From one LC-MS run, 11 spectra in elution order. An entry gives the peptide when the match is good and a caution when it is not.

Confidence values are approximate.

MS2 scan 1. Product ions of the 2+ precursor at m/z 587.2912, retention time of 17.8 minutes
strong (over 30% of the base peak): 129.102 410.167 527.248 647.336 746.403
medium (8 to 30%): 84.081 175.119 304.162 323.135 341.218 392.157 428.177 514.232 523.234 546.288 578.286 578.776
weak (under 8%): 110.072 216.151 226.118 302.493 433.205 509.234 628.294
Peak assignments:
175.119 → y1 +R
304.162 → y2 +E
433.205 → y3 +E
523.234 → y8²⁺
514.232 → y8-H2O²⁺
578.286 → prec-H2O²⁺
578.776 → prec-NH3²⁺
84.081 → imm. K-NH3
Leading candidate: KEEKPEEER - 75% or something else - 25%
Observed mass: 1172.568 Da

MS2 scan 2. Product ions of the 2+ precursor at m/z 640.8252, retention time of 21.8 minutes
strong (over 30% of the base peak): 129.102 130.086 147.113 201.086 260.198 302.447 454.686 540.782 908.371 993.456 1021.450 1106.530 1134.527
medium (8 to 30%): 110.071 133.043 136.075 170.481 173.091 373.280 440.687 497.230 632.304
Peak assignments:
147.113 → y1 +K
260.198 → y2 +L
373.280 → y3 +L
540.782 → y8²⁺
201.086 → b2 +AE
908.371 → b7
454.686 → b7²⁺
1021.450 → b8 +L
1134.527 → b9 +L
129.102 → y1-H2O
130.086 → y1-NH3
173.091 → a2
993.456 → a8
632.304 → prec-NH3²⁺
133.043 → imm. C(cam)
136.075 → imm. Y
Leading candidate: AEYRNNC[+57.0215]LLK - 90%
Chemical formula: C54H89N17O17S | Monoisotopic mass: 1279.6343 Da | Cleavages seen: 4 of 9 | Observed mass: 1279.636 Da | Residues whose order the peaks leave open: A1-E2, Y3-C7

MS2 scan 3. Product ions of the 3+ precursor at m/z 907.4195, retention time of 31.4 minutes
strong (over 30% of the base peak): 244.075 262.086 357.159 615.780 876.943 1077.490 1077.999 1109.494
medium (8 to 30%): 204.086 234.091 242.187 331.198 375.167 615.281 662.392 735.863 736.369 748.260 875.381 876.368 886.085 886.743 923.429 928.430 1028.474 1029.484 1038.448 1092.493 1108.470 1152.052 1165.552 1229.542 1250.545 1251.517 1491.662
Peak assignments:
1092.493 → y9
1229.542 → y10 +H
615.281 → y10²⁺
735.863 → y12²⁺ +IK
923.429 → y15²⁺ +YPD
1109.494 → y18²⁺ +PC[+57.0215]D
262.086 → b2 +C[+57.0215]T
375.167 → b3 +L
875.381 → b7
1038.448 → b8 +Y
928.430 → b16²⁺
1165.552 → y10-CH4SO
1077.490 → y18-CH4SO²⁺
244.075 → b2-H2O
357.159 → b3-H2O
234.091 → a2
886.085 → prec-CH4SO³⁺
242.187 → int LK
748.260 → int PC[+57.0215]DYPD
736.369 → y12²⁺ M+1
1077.999 → y18-CH4SO²⁺ M+1
Leading candidate: C[+57.0215]TLKPC[+57.0215]DYPDIKHGGLYHENM[+15.9949]R - 90%
Chemical formula: C116H178N34O36S3 | Monoisotopic mass: 2719.2305 Da | Cleavages seen: 9 of 21 | Observed mass: 2719.237 Da | Residues whose order the peaks leave open: C1-T2, P5-D7, P9-D10, I11-K12, G14-L16, Y17-R22

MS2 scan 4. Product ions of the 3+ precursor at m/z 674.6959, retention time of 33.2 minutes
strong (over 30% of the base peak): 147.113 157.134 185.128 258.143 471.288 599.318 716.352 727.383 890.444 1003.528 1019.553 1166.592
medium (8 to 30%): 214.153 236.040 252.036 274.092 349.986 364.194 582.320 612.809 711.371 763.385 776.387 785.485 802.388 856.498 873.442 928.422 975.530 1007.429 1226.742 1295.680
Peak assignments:
147.113 → y1 +K
471.288 → y4 +PVQ
856.498 → y7 +KQE
1019.553 → y8 +Y
1295.680 → y10 +YI
599.318 → b6
727.383 → b7 +Q
364.194 → b7²⁺
890.444 → b8 +Y
1003.528 → b9 +I
1166.592 → b10 +Y
776.387 → b13²⁺ +KQE
258.143 → y2-NH3
582.320 → y5-H2O
711.371 → y6-NH3
975.530 → a9
Leading candidate: RGGSIQQYIYKQEPVQK - 90%
Chemical formula: C90H144N26O27 | Monoisotopic mass: 2021.0694 Da | Cleavages seen: 7 of 16 | Observed mass: 2021.066 Da | Residues whose order the peaks leave open: R1-Q6, K11-E13, P14-Q16

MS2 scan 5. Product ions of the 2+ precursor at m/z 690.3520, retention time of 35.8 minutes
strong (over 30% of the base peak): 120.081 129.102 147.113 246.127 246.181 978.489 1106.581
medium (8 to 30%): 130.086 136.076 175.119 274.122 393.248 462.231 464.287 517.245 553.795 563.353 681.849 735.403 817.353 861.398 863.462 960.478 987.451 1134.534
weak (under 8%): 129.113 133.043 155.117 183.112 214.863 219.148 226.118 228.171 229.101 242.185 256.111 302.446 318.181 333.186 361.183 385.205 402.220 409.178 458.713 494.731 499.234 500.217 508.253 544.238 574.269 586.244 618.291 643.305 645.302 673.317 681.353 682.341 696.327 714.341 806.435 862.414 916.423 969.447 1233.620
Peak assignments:
147.113 → y1 +K
246.181 → y2 +V
393.248 → y3 +F
464.287 → y4 +A
563.353 → y5 +V
735.403 → y7 +GD
806.435 → y8 +A
863.462 → y9 +G
978.489 → y10 +D
1106.581 → y11 +K
553.795 → y11²⁺
274.122 → b2 +C[+57.0215]L
402.220 → b3 +K
517.245 → b4 +D
574.269 → b5 +G
645.302 → b6 +A
817.353 → b8 +GD
409.178 → b8²⁺
916.423 → b9 +V
458.713 → b9²⁺
987.451 → b10 +A
1134.534 → b11 +F
129.102 → y1-H2O
130.086 → y1-NH3
228.171 → y2-H2O
960.478 → y10-H2O
256.111 → b2-H2O
499.234 → b4-H2O
500.217 → b4-NH3
969.447 → b10-H2O
133.043 → a1
246.127 → a2
681.353 → prec-H2O²⁺
242.185 → int LK
318.181 → int VAF
120.081 → imm. F
Leading candidate: C[+57.0215]LKDGAGDVAFVK - 99%
Chemical formula: C60H98N16O19S | Monoisotopic mass: 1378.6915 Da | Cleavages seen: 10 of 12 | Observed mass: 1378.689 Da | Residues whose order the peaks leave open: C1-L2, G7-D8

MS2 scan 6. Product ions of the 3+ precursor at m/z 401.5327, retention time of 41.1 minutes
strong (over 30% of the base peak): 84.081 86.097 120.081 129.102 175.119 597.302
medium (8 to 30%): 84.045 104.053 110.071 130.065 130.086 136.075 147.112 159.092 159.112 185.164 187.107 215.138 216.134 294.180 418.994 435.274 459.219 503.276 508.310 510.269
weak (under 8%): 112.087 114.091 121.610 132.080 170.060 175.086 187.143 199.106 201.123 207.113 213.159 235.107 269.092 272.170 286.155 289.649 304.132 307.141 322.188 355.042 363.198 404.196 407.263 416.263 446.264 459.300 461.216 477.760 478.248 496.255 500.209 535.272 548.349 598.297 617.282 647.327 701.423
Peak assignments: -
Leading candidate: no reliable match
Observed mass: 1201.576 Da

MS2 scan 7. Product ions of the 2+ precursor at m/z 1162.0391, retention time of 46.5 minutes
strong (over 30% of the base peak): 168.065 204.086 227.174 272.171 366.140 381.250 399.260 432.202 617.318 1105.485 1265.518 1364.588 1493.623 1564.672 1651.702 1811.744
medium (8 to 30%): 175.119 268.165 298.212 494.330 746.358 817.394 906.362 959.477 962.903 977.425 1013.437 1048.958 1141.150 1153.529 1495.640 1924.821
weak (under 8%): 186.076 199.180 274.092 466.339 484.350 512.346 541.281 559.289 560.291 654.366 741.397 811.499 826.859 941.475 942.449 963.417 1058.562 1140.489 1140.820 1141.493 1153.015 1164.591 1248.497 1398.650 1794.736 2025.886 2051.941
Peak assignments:
175.119 → y1 +R
272.171 → y2 +P
432.202 → y3 +C[+57.0215]
560.291 → y4 +K
617.318 → y5 +G
746.358 → y6 +E
817.394 → y7 +A
977.425 → y8 +C[+57.0215]
1105.485 → y9 +Q
1265.518 → y10 +C[+57.0215]
1364.588 → y11 +V
1493.623 → y12 +E
1564.672 → y13 +A
1651.702 → y14 +S
1811.744 → y15 +C[+57.0215]
906.362 → y15²⁺
1924.821 → y16 +L
962.903 → y16²⁺
2025.886 → y17 +T
1013.437 → y17²⁺
1048.958 → y18²⁺ +A
227.174 → b2 +LL
298.212 → b3 +A
399.260 → b4 +T
512.346 → b5 +L
959.477 → b9
1058.562 → b10 +V
2051.941 → b18
1248.497 → y10-NH3
1794.736 → y15-NH3
381.250 → b4-H2O
494.330 → b5-H2O
654.366 → b6-H2O
741.397 → b7-H2O
941.475 → b9-H2O
199.180 → a2
484.350 → a5
1153.015 → prec-H2O²⁺
1153.529 → prec-NH3²⁺
Leading candidate: LLATLC[+57.0215]SAEVC[+57.0215]QC[+57.0215]AEGKC[+57.0215]PR - 99%
Chemical formula: C93H159N29O32S4 | Monoisotopic mass: 2322.0589 Da | Cleavages seen: 18 of 19 | Observed mass: 2322.064 Da | Residues whose order the peaks leave open: none

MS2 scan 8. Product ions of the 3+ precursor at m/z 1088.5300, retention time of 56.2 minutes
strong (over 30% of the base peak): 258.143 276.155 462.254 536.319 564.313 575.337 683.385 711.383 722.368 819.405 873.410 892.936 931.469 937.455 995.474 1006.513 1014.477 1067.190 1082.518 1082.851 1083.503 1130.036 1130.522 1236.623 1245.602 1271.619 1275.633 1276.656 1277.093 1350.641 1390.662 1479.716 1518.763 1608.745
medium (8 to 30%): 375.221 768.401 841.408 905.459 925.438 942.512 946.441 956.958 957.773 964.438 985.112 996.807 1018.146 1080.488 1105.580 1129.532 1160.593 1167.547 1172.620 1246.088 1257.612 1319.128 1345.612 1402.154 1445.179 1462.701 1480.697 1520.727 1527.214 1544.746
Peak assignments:
276.155 → y2 +EK
375.221 → y3 +V
462.254 → y4 +S
575.337 → y5 +L
722.368 → y6 +M[+15.9949]
1006.513 → y9 +NGI
1105.580 → y10 +V
1236.623 → y11 +M
1479.716 → y13 +QD
1608.745 → y14 +E
873.410 → y15²⁺ +H
937.455 → y16²⁺ +K
1277.093 → y22²⁺
1350.641 → y23²⁺ +F
564.313 → b5
711.383 → b6 +F
768.401 → b7 +G
931.469 → b8 +Y
1160.593 → b10 +TK
1275.633 → b11 +D
1390.662 → b12 +D
1518.763 → b13 +K
892.936 → b15²⁺ +HE
956.958 → b16²⁺ +Q
1014.477 → b17²⁺ +D
1129.532 → b19²⁺ +MV
1271.619 → b22²⁺ +NGI
1445.179 → b25²⁺ +M[+15.9949]LS
258.143 → y2-H2O
1462.701 → y13-NH3
841.408 → y15-CH4SO²⁺
905.459 → y16-CH4SO²⁺
1257.612 → b11-H2O
819.405 → b14-H2O²⁺
536.319 → a5
683.385 → a6
1067.190 → prec-CH4SO³⁺
1082.518 → prec-H2O³⁺
1082.851 → prec-NH3³⁺
1130.036 → b19²⁺ M+1
Leading candidate: VLVDHFGYTKDDKHEQDMVNGIM[+15.9949]LSVEK - 99%
Chemical formula: C142H223N37O47S2 | Monoisotopic mass: 3262.5638 Da | Cleavages seen: 19 of 27 | Observed mass: 3262.568 Da | Residues whose order the peaks leave open: V1-H5, T9-K10, N20-I22, E27-K28

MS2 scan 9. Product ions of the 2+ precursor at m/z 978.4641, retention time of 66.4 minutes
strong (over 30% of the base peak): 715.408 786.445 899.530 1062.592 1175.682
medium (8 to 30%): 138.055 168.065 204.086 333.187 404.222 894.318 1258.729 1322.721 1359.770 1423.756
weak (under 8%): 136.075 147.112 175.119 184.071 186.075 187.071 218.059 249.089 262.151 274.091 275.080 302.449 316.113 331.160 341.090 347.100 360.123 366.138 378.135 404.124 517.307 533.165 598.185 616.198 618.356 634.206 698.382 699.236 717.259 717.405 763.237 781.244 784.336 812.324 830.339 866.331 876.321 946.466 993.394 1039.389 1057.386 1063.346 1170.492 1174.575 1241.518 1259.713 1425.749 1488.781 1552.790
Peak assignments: -
Leading candidate: none found
Observed mass: 1954.914 Da

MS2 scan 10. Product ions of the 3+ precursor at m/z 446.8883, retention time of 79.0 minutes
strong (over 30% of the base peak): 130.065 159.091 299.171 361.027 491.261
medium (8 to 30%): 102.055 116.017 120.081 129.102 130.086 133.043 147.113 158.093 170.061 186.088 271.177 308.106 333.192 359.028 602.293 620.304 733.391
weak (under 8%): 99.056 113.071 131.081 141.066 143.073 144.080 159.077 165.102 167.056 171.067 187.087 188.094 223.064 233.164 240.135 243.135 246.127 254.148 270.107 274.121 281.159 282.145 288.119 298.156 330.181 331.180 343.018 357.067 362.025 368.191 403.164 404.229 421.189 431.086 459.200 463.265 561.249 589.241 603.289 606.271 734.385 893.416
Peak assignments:
147.113 → y1 +K
333.192 → y2 +W
404.229 → y3 +A
491.261 → y4 +S
620.304 → y5 +E
733.391 → y6 +L
893.416 → y7 +C[+57.0215]
186.088 → b2 +NA
299.171 → b3 +L
606.271 → b5 +FC[+57.0215]
129.102 → y1-H2O
130.086 → y1-NH3
602.293 → y5-H2O
281.159 → b3-H2O
282.145 → b3-NH3
589.241 → b5-NH3
158.093 → a2
271.177 → a3
131.081 → int SA-CO
141.066 → int SA-H2O
159.077 → int SA
243.135 → int LE
246.127 → int C[+57.0215]L-CO
270.107 → int ESA-H2O
274.121 → int C[+57.0215]L
288.119 → int ESA
308.106 → int FC[+57.0215]
403.164 → int C[+57.0215]LE
421.189 → int LFC[+57.0215]
102.055 → imm. E
120.081 → imm. F
133.043 → imm. C(cam)
159.091 → imm. W
Leading candidate: NALFC[+57.0215]LESAWK - 99%
Chemical formula: C61H91N15O17S | Monoisotopic mass: 1337.6438 Da | Cleavages seen: 9 of 10 | Observed mass: 1337.643 Da | Residues whose order the peaks leave open: N1-A2

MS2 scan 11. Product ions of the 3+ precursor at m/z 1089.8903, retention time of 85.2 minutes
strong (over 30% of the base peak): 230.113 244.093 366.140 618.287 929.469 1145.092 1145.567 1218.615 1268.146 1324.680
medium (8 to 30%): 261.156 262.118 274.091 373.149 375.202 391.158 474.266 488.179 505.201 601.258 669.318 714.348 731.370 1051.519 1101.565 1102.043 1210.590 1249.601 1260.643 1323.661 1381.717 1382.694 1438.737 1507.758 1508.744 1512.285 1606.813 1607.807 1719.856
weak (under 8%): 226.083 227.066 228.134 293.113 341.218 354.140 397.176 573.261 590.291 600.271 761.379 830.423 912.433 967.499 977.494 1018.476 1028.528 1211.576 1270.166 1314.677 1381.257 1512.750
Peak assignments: -
Leading candidate: no confident match
Observed mass: 3266.649 Da

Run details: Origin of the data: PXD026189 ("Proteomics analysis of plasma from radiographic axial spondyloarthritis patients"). The sample was prepared from Homo sapiens. The sample: material: depleted plasma; time: baseline; treatment: none (pre-treatment); clinical group: axial spondyloarthritis, responder. Cleaved with trypsin. The peptides were measured on Q Exactive HF.